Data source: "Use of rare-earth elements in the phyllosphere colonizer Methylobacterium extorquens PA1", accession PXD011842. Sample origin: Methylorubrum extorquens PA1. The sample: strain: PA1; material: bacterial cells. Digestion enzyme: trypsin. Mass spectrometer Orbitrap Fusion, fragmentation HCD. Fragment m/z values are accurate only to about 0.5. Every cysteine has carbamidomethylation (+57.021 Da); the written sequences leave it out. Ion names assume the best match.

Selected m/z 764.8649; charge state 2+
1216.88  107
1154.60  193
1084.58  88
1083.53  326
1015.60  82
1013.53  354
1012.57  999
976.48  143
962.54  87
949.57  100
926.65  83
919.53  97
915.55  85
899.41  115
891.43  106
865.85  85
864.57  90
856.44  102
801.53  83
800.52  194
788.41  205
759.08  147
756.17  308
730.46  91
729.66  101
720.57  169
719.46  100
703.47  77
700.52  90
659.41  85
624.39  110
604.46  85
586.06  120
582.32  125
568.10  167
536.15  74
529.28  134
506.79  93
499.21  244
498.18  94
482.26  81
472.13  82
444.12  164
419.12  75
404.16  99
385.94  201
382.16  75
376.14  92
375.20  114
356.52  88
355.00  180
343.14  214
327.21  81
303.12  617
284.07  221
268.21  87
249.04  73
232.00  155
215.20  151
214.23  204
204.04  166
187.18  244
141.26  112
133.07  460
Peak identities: 1012.57 is y(9) | 1013.53 is y(9) isotope | 1083.53 is y(10) | 756.17 is precursor-H2O++ | 499.21 is b(5)-H2O | 187.18 is a(2) | 343.14 is y(3) | 800.52 is y(7) | 1154.60 is y(11) | 215.20 is b(2) | 529.28 is y(4) | 375.20 is b(3) | 506.79 is y(9)++ | 1084.58 is y(10) isotope | 915.55 is y(8) | 801.53 is y(7) isotope
Ranking:
1. TLCAAPDAAEWPAR | 0.99
Modified residues: only the fixed ones | Molecular formula: C66H101N19O21S | Theoretical neutral mass: 1527.7140 Da | Mass error: +0.8 ppm | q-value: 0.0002